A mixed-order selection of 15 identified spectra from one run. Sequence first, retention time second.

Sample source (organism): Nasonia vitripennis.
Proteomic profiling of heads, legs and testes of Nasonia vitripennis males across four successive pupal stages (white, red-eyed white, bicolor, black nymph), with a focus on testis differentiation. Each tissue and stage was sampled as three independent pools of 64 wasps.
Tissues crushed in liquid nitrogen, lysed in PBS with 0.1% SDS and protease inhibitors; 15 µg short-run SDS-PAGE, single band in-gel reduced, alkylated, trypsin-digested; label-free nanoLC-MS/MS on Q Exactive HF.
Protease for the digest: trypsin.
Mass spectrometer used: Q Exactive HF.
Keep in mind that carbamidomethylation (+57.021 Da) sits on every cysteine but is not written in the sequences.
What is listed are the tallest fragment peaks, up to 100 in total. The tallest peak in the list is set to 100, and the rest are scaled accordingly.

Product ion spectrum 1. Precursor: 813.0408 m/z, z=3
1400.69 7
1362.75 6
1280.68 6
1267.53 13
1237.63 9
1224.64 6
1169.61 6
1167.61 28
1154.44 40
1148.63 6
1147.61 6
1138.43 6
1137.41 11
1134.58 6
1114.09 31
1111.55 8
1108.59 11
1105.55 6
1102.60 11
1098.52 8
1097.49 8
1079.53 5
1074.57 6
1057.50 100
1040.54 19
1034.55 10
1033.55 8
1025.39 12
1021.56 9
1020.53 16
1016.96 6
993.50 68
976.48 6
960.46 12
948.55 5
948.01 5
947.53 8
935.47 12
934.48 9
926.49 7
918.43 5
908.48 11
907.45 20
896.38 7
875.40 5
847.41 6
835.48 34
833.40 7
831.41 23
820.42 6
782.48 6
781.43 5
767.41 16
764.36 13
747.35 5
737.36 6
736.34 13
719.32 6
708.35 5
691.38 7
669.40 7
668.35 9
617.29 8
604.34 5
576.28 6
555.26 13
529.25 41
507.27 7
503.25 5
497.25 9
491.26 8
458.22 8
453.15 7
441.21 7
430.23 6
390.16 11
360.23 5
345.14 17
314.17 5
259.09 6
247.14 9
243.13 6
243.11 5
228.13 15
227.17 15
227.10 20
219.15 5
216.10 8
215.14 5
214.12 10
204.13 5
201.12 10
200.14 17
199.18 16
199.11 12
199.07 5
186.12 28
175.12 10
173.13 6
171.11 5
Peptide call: VFIM[+15.9949]DNCEELIPEYLNFM[+15.9949]K
How sure: firm, 99%
Peak assignments: 1057.50 (y8); 993.50 (y8-64); 529.25 (y8^2); 1154.44 (b9); 831.41 (y6); 1267.53 (b10); 764.36 (PEYLNF internal); 736.34 (b6); 555.26 (y4); 1025.39 (b8); 960.46 (y7); 1137.41 (b9-17); 390.16 (PEY internal); 668.35 (y5); 247.14 (b2); 497.25 (y8-64^2); 617.29 (PEYLN internal); 491.26 (y4-64); 507.27 (b4); 441.21 (y3); 896.38 (b7); 719.32 (b6-17); 219.15 (a2); 503.25 (IPEY internal); 604.34 (y5-64); 360.23 (b3)
Looks chimeric with: LLYECIPMAYIIK, 2+, precursor 813.94. Ions: 227.17 (b2); 835.48 (y7); 1108.59 (y9); 1237.63 (y10); 1400.69 (y11)
Eluted at 84.0 min

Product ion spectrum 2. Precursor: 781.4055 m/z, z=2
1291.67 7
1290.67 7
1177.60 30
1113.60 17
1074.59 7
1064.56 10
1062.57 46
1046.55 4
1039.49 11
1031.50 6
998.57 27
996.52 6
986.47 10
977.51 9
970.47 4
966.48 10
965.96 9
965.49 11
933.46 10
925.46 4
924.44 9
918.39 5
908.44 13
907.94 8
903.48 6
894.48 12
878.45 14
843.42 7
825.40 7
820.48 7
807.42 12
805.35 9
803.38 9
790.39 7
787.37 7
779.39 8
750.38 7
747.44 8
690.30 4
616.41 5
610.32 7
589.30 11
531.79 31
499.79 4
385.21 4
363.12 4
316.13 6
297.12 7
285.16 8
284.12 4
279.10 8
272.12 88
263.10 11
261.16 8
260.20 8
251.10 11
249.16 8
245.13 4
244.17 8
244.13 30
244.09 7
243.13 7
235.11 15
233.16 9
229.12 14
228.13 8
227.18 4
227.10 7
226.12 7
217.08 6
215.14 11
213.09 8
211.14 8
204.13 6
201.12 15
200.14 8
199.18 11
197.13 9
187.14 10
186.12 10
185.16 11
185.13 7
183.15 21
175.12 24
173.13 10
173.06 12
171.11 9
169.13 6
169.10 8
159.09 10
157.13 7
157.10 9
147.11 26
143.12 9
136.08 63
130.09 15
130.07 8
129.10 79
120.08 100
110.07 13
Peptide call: DGVIDPAM[+15.9949]MTAALIK
How sure: good, 90%
Close rivals: DGVIDPAMM[+15.9949]TAALIK (speculative, 5%)
Localization is not certain.
Peak assignments (top candidate): 272.12 (b3); 129.10 (y1-18); 1062.57 (y10); 531.79 (y10^2); 244.13 (a3); 1177.60 (y11); 998.57 (y10-64); 147.11 (y1); 1113.60 (y11-64); 130.09 (y1-17); 173.06 (b2); 894.48 (y8); 589.30 (y11^2); 260.20 (y2); 747.44 (y7); 1291.67 (y12 iso1); 1290.67 (y12); 316.13 (PAM[+15.9949] internal); 616.41 (y6); 385.21 (b4); 284.12 (DPA internal); 499.79 (y10-64^2)
Eluted at 83.5 min

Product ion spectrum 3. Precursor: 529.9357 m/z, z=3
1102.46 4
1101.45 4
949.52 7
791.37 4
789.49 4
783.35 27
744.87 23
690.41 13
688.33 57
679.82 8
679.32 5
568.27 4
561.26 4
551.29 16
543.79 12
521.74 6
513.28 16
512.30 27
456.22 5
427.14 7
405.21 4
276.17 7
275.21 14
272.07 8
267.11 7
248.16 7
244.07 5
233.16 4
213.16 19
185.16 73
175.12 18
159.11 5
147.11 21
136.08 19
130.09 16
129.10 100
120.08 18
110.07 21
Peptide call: VICEHCVTTNVKK
How sure: firm, 99%
Peak assignments: 129.10 (y1-18); 185.16 (a2); 688.33 (y11^2); 744.87 (y12^2); 147.11 (y1); 110.07 (imm(H)); 213.16 (b2); 130.09 (y1-17); 275.21 (y2); 690.41 (y6); 543.79 (y9^2); 679.82 (y11-18^2 iso1); 949.52 (y8); 427.14 (CEH internal); 267.11 (EH internal); 679.32 (y11-18^2); 789.49 (y7)
Eluted at 16.1 min

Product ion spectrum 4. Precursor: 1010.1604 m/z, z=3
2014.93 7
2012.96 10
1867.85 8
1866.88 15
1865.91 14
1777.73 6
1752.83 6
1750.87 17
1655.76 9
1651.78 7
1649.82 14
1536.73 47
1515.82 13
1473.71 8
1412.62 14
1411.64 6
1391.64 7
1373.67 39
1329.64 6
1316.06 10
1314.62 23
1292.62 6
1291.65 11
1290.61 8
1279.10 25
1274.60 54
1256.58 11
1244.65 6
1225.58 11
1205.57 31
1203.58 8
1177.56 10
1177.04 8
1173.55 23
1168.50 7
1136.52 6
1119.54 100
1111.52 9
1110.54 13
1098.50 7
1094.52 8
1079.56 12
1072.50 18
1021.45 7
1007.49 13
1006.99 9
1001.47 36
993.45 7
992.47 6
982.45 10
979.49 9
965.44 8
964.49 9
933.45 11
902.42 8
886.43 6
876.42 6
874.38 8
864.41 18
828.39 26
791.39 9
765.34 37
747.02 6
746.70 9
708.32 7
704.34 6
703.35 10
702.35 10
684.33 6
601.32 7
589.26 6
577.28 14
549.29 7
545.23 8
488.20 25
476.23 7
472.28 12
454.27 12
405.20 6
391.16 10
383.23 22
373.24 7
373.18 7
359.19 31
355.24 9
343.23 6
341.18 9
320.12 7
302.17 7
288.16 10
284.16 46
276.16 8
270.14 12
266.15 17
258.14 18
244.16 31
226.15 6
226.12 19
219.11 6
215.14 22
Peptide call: ITSVAFGDPQFDTLYVTTAHVGMTAEEK
How sure: firm, 99%
Peak assignments: 1119.54 (y20^2); 1274.60 (y12); 1536.73 (y14); 284.16 (b3-18); 1373.67 (y13); 765.34 (y7); 1001.47 (y9); 359.19 (TSVA internal); 1205.57 (y22^2); 1279.10 (y23^2); 1173.55 (y11); 1314.62 (y24^2); 215.14 (b2); 383.23 (b4-18); 226.12 (PQ internal); 258.14 (y2-18); 864.41 (y8); 1072.50 (y10); 1750.87 (y16); 1865.91 (y17); 577.28 (y5); 1649.82 (y15); 1007.49 (y18^2 iso1); 1110.54 (y20-18^2); 454.27 (b5-18); 472.28 (b5); 270.14 (TSV-18 internal); 1256.58 (y12-18); 933.45 (y17^2); 2012.96 (y18); 288.16 (TSV internal); 702.35 (PQFDTL internal); 791.39 (b8); 1006.99 (y18^2); 1177.04 (y21^2); 276.16 (y2); 302.17 (b3); 476.23 (y4); 601.32 (b6-18); 373.18 (PQF internal); 320.12 (FGD internal); 708.32 (y6); 405.20 (y3); 219.11 (AF internal)
Eluted at 81.2 min

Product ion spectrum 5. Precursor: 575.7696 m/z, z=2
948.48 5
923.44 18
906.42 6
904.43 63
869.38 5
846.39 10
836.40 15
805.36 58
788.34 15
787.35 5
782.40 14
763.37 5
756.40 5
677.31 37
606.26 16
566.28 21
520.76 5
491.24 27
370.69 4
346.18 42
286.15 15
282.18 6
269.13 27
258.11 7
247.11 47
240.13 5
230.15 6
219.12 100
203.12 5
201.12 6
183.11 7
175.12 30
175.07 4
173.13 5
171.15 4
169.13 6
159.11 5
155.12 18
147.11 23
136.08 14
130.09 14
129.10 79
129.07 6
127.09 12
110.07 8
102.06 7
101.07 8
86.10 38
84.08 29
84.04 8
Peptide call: M[+15.9949]VVQADGQMR
How sure: firm, 99%
Peak assignments: 219.12 (a2); 904.43 (y8); 805.36 (y7); 247.11 (b2); 346.18 (b3); 677.31 (y6); 175.12 (y1); 491.24 (y4); 606.26 (y5); 788.34 (y7-17); 101.07 (imm(Q)); 84.04 (imm(Q-17)); 183.11 (b2-64); 282.18 (b3-64); 787.35 (y7-18)
Eluted at 21.6 min

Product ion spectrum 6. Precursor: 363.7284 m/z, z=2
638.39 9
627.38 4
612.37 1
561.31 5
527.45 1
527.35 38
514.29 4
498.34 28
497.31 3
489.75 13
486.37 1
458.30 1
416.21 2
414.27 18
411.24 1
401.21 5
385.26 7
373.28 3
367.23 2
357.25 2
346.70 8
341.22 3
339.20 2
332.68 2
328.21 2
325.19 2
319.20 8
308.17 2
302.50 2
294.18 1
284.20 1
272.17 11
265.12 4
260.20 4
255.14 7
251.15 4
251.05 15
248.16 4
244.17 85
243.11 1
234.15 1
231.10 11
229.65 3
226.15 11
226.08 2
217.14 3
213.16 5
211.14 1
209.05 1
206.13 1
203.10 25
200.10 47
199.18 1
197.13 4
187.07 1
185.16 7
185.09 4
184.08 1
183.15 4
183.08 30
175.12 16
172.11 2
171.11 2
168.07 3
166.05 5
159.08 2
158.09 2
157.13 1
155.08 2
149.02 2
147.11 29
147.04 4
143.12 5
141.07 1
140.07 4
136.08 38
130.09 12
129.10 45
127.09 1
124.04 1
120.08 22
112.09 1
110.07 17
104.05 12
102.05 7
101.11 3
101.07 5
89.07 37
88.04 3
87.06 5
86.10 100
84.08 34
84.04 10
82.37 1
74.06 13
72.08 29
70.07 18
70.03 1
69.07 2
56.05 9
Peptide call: AQLGLPK
How sure: firm, 99%
Peak assignments: 86.10 (imm(L/I)); 244.17 (y2); 200.10 (b2); 129.10 (y1-18); 527.35 (y5); 84.08 (imm(K-17)); 183.08 (b2-17); 147.11 (y1); 70.07 (imm(P)); 414.27 (y4); 130.09 (y1-17); 226.15 (y2-18); 84.04 (imm(Q-17)); 638.39 (y6-17); 101.07 (imm(Q)); 101.11 (imm(K)); 357.25 (y3); 172.11 (a2); 328.21 (y6^2); 284.20 (LGL internal)
Eluted at 33.1 min

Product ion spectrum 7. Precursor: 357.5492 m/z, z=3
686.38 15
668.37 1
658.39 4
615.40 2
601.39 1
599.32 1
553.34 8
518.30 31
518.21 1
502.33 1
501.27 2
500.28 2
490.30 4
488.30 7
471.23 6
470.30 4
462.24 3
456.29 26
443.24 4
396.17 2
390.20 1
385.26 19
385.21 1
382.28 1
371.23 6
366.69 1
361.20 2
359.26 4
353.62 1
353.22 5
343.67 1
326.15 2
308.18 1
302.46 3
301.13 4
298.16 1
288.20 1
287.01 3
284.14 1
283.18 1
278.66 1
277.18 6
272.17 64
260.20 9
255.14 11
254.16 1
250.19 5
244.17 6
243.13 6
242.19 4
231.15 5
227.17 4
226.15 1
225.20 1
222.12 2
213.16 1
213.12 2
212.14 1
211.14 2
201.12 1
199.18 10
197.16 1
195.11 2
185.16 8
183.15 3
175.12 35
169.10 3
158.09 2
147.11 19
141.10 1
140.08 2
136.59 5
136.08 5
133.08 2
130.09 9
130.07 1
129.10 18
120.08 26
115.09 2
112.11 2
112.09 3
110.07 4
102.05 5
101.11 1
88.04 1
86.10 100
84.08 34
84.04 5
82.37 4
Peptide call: KLEFPAIPR
How sure: firm, 99%
Peak assignments: 86.10 (imm(L/I)); 272.17 (y2); 175.12 (y1); 84.08 (imm(K-17)); 518.30 (b4); 120.08 (imm(F)); 456.29 (y4); 385.26 (y3); 686.38 (b6); 255.14 (y2-17); 553.34 (y5); 371.23 (b3); 243.13 (LE internal); 277.18 (y5^2); 84.04 (imm(E-18)); 102.05 (imm(E)); 353.22 (b3-18); 136.59 (y2^2); 490.30 (a4); 242.19 (b2); 658.39 (a6); 183.15 (IP-28 internal); 112.09 (imm(R-17)); 169.10 (PA internal); 158.09 (y1-17); 211.14 (IP internal); 500.28 (b4-18); 501.27 (b4-17); 254.16 (y2-18); 308.18 (b5^2); 101.11 (a1); 141.10 (PA-28 internal); 668.37 (b6-18); 390.20 (LEF internal)
Eluted at 53.6 min

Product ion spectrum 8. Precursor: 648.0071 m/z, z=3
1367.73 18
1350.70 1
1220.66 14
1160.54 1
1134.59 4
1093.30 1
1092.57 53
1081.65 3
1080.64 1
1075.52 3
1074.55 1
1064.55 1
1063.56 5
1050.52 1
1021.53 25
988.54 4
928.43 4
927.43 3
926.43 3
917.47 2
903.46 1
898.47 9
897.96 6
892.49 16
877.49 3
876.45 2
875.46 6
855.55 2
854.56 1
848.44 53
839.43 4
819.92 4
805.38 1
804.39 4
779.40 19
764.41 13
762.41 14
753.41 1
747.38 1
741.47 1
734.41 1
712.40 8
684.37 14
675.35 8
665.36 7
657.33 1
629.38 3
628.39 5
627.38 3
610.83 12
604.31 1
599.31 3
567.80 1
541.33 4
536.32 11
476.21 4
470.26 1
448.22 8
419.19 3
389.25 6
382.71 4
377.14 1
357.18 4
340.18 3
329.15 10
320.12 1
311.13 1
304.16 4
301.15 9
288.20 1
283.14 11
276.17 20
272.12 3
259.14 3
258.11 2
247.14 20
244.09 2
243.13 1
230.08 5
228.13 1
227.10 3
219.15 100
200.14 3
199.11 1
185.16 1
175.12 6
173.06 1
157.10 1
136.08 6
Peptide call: FVGDGVFKAELNEFLTR
How sure: firm, 99%
Peak assignments: 219.15 (a2); 1092.57 (y9); 848.44 (y15^2); 1021.53 (y8); 276.17 (y2); 247.14 (b2); 779.40 (y6); 1367.73 (y11); 892.49 (y7); 1220.66 (y10); 684.37 (y11^2); 762.41 (y13^2); 610.83 (y10^2); 536.32 (y4); 329.15 (VGDG internal); 898.47 (y16^2 iso1); 448.22 (a5); 665.36 (y5); 175.12 (y1); 897.96 (y16^2); 875.46 (y7-17); 389.25 (y3); 230.08 (GDG internal); 476.21 (b5); 839.43 (y15-18^2); 819.92 (y14^2); 304.16 (b3); 357.18 (ELN internal); 259.14 (y2-17); 272.12 (VGD internal); 419.19 (b4); 200.14 (KA internal); 244.09 (NE internal); 228.13 (LN internal); 1350.70 (y11-17); 1074.55 (y9-18); 1050.52 (b10); 173.06 (GD internal); 753.41 (y13-18^2); 903.46 (b9-18); 243.13 (EL internal); 157.10 (VG internal)
Eluted at 83.5 min

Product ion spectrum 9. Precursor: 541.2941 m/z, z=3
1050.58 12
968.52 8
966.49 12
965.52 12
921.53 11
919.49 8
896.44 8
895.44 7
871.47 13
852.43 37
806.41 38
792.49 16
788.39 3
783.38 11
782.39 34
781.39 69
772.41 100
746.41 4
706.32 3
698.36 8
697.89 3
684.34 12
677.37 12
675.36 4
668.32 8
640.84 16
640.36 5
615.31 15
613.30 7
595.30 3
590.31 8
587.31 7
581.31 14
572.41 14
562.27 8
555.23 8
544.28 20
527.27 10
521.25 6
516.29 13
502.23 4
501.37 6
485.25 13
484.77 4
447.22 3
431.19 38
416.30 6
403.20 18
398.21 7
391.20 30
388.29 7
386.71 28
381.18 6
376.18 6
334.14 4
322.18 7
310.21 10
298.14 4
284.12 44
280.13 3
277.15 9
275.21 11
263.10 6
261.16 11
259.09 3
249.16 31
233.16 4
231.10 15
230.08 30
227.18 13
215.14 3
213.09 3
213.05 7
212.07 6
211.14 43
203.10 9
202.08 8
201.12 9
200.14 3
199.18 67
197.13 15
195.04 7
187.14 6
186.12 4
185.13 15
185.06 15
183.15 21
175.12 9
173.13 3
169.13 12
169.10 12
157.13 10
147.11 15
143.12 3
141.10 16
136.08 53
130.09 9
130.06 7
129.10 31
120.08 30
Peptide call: LIPADFIAPAQSHNK
How sure: firm, 99%
Peak assignments: 781.39 (y7); 199.18 (a2); 284.12 (PAD internal); 431.19 (PADF internal); 852.43 (y8); 129.10 (y1-18); 120.08 (imm(F)); 391.20 (y7^2); 544.28 (PADFI internal); 147.11 (y1); 615.31 (PADFIA internal); 485.25 (y4); 227.18 (b2); 965.52 (y9); 684.34 (y6); 261.16 (y2); 130.09 (y1-17); 698.36 (y13^2); 613.30 (y5); 398.21 (y3); 376.18 (DFI internal); 521.25 (PAQSH internal); 334.14 (ADF internal); 447.22 (ADFI internal)
Looks chimeric with: DNLTEEEGYALLKK, 3+, precursor 541.61. Ions: 230.08 (b2); 275.21 (y2); 388.29 (y3); 501.37 (y4); 572.41 (y5); 792.49 (y7); 1050.58 (y9)
Eluted at 56.4 min

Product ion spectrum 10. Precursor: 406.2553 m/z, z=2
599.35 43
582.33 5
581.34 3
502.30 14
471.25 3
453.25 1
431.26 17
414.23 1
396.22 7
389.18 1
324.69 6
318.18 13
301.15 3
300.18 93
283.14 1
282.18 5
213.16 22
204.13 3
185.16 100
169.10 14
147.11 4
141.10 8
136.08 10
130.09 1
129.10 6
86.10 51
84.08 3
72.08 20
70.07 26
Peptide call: VIPALNGK
How sure: firm, 99%
Peak assignments: 185.16 (a2); 300.18 (y6^2); 86.10 (imm(L/I)); 599.35 (y6); 70.07 (imm(P)); 213.16 (b2); 72.08 (imm(V)); 431.26 (y4); 502.30 (y5); 169.10 (PA internal); 318.18 (y3); 141.10 (PA-28 internal); 396.22 (PALN internal); 129.10 (y1-18); 282.18 (IPA internal); 582.33 (y6-17); 147.11 (y1); 301.15 (y3-17); 204.13 (y2); 84.08 (imm(K-17)); 453.25 (PALNG internal); 414.23 (y4-17); 130.09 (y1-17)
Eluted at 33.1 min

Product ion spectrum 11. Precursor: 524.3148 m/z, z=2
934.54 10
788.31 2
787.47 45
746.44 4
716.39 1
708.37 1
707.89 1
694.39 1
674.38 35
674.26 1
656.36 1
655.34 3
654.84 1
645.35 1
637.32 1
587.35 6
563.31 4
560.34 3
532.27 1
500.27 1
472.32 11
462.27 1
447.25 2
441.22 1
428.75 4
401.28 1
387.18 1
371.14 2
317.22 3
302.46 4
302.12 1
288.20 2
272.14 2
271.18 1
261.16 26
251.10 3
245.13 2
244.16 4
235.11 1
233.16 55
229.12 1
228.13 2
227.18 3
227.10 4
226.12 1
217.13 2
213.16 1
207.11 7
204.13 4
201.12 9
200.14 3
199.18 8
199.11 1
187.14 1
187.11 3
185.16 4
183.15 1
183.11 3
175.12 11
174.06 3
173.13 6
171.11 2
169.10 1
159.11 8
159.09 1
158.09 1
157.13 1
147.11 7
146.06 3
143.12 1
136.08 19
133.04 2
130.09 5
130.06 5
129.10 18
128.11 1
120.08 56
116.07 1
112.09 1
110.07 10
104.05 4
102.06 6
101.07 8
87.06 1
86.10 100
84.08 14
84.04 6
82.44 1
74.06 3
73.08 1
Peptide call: IFISDAILR
How sure: firm, 99%
Peak assignments: 86.10 (imm(L/I)); 120.08 (imm(F)); 233.16 (a2); 787.47 (y7); 674.38 (y6); 261.16 (b2); 175.12 (y1); 472.32 (y4); 934.54 (y8); 201.12 (IS internal); 199.18 (IL-28 internal); 587.35 (y5); 173.13 (IS-28 internal); 227.18 (IL internal); 183.11 (IS-18 internal); 288.20 (y2); 271.18 (y2-17); 387.18 (ISDA internal); 158.09 (y1-17); 401.28 (y3); 112.09 (imm(R-17))
Eluted at 73.9 min

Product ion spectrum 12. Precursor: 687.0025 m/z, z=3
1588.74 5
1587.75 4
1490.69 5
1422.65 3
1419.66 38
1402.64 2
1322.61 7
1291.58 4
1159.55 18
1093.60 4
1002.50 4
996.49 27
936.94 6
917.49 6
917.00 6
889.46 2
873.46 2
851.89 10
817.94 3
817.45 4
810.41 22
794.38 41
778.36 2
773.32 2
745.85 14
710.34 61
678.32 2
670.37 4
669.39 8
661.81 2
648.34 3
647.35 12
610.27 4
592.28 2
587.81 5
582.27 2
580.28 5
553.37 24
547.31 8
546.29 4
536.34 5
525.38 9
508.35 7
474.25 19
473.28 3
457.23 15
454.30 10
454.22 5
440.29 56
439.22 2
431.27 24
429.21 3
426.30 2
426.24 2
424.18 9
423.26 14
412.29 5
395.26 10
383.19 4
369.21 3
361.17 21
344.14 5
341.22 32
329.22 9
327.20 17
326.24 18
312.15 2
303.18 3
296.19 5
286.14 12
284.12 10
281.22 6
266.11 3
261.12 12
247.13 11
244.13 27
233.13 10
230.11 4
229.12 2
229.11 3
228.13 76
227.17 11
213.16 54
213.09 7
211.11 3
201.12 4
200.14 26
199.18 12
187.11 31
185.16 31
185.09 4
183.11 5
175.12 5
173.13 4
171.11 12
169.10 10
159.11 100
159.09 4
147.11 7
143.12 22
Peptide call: SVGIDPAPYYWYTDQRK
How sure: firm, 99%
Peak assignments: 159.11 (a2); 710.34 (y10^2); 794.38 (y12^2); 1419.66 (y10); 187.11 (b2); 244.13 (b3); 996.49 (y7); 431.27 (y3); 810.41 (y6); 1159.55 (y8); 745.85 (y11^2); 286.14 (GID internal); 647.35 (y5); 169.10 (b2-18); 851.89 (y13^2); 284.12 (DPA internal); 424.18 (PYY internal); 1322.61 (y9); 147.11 (y1); 936.94 (y15^2); 454.22 (b5-18); 580.28 (y8^2); 1588.74 (y12 iso1); 1490.69 (y11); 159.09 (imm(W)); 383.19 (GIDP internal); 1587.75 (y12); 546.29 (y4); 610.27 (PYYW internal); 429.21 (PAPY internal); 773.32 (PYYWY internal); 592.28 (PAPYY internal); 1402.64 (y10-17); 661.81 (y9^2)
Eluted at 66.8 min

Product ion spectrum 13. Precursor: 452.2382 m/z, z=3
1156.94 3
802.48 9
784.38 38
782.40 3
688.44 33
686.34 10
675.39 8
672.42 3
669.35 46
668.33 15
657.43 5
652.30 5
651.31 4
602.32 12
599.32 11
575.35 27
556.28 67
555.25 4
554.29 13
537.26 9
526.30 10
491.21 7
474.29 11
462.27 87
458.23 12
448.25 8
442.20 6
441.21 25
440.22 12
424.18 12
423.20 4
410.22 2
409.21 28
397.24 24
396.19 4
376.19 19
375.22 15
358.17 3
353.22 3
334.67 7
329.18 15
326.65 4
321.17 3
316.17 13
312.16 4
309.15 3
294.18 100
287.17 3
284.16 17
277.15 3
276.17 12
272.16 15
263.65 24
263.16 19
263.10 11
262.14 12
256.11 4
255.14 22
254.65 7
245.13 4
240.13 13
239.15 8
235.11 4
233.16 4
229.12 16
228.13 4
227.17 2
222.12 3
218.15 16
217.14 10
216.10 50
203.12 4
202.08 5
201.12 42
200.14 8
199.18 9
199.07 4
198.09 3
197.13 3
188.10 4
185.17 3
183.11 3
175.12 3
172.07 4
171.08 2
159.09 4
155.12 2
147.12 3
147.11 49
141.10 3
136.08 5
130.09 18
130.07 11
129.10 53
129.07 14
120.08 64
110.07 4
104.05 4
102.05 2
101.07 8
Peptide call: QKSNIDIFDFK
How sure: firm, 99%
Peak assignments: 294.18 (y2); 556.28 (y4); 120.08 (b2-18^2); 129.10 (y1-18); 147.11 (y1); 784.38 (y6); 409.21 (y3); 441.21 (b4-17); 376.19 (DIF internal); 130.09 (y1-17); 668.33 (b6-18); 554.29 (b5-17); 240.13 (b2-17); 440.22 (b4-18); 276.17 (y2-18); 458.23 (b4); 686.34 (b6); 239.15 (b2-18); 101.07 (a1); 334.67 (b6-18^2); 491.21 (DIFD internal); 277.15 (y2-17); 782.40 (b7-17)
Eluted at 61.1 min

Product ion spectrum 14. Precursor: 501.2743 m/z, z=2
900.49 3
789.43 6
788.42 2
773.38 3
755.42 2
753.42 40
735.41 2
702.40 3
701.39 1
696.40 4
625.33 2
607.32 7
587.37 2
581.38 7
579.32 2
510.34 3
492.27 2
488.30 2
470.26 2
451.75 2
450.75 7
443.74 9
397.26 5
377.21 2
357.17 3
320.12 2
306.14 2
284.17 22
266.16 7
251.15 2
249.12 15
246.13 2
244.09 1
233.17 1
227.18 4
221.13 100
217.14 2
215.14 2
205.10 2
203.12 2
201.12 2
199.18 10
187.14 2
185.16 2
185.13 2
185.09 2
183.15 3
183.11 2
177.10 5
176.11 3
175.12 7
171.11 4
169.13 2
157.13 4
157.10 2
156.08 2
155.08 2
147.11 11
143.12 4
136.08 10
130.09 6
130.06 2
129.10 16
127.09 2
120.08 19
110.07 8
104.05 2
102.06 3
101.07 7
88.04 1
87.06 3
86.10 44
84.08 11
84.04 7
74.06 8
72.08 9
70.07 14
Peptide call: TFGDALIHK
How sure: firm, 99%
Peak assignments: 221.13 (a2); 86.10 (imm(L/I)); 753.42 (y7); 284.17 (y2); 120.08 (imm(F)); 129.10 (y1-18); 249.12 (b2); 84.08 (imm(K-17)); 147.11 (y1); 199.18 (LI-28 internal); 110.07 (imm(H)); 74.06 (a1); 266.16 (y2-18); 450.75 (y8^2); 581.38 (y5); 130.09 (y1-17); 397.26 (y3); 177.10 (FG-28 internal); 227.18 (LI internal); 696.40 (y6); 157.13 (AL-28 internal); 510.34 (y4); 357.17 (GDAL internal); 900.49 (y8); 185.13 (AL internal); 735.41 (y7-18); 251.15 (IH internal); 306.14 (b3); 205.10 (FG internal); 377.21 (y7^2); 492.27 (precursor-18^2); 320.12 (FGD internal); 88.04 (imm(D)); 244.09 (GDA internal)
Eluted at 40.3 min

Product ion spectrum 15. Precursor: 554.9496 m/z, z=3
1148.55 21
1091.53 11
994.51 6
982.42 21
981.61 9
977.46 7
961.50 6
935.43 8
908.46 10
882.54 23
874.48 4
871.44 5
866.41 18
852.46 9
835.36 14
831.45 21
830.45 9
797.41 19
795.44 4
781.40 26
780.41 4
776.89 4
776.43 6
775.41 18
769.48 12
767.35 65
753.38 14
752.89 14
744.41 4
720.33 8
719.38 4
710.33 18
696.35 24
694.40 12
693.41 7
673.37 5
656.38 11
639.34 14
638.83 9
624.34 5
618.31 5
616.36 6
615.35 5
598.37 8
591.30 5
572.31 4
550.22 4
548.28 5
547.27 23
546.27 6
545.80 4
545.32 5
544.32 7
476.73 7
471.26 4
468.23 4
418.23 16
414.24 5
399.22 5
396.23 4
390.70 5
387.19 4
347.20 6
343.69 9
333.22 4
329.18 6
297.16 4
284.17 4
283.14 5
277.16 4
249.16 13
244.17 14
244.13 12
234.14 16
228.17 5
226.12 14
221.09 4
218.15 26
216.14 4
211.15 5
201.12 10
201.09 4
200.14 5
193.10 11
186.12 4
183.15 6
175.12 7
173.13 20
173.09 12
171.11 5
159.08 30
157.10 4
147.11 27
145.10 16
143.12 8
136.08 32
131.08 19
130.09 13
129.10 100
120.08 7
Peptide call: TGLDKGPQVGYEAEAK
How sure: firm, 99%
Peak assignments: 129.10 (y1-18); 767.35 (y7); 136.08 (imm(Y)); 159.08 (b2); 147.11 (y1); 781.40 (y15^2); 218.15 (y2); 696.35 (y13^2); 547.27 (y5); 1148.55 (y11); 797.41 (b8); 131.08 (a2); 710.33 (y6); 418.23 (y4); 244.17 (a3); 752.89 (y14^2); 226.12 (PQ internal); 639.34 (y12^2 iso1); 130.09 (y1-17); 244.13 (DK internal); 173.09 (EA-28 internal); 1091.53 (y10); 193.10 (GY-28 internal); 201.12 (y2-17); 638.83 (y12^2); 143.12 (GL-28 internal); 977.46 (y9-17); 546.27 (y10^2); 329.18 (y3-18); 347.20 (y3); 171.11 (GL internal); 399.22 (b8^2); 390.70 (b8-17^2); 200.14 (y2-18); 414.24 (GLDK internal); 283.14 (GPQ internal); 572.31 (b6); 201.09 (EA internal); 216.14 (DK-28 internal); 221.09 (GY internal); 387.19 (b4); 186.12 (KG internal); 157.10 (VG internal)
Eluted at 31.5 min